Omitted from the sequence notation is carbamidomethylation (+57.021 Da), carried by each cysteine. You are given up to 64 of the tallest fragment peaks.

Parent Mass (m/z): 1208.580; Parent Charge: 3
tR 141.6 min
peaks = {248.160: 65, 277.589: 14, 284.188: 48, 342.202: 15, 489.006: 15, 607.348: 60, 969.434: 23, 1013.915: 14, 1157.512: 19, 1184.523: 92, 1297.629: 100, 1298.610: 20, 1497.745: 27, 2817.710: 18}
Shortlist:
- IIDLEEAEDEIEDIQQEITVLSQCDSPYVTK selected as M+1 (prob. 90%)
PTMs: only the fixed ones; Formula: C155H248N36O61S; Calculated monoisotopic mass: 3621.7131 Da; Matched intensity: 76%; Precursor neutral mass: 3622.718 Da (M+1 peak); Order not shown by the fragments: I1-D3, L4-E10, I11-I18, T19-V20, S22-Q23, C24-S26, P27-V29, T30-K31
Annotation:
248.160: y2
607.348: y5
969.434: y8
1184.523: y10
1297.629: y11
1497.745: y13
342.202: b3
1157.512: b10

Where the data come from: Species sampled: Homo sapiens. Protease used: trypsin. Fragmentation mode: HCD.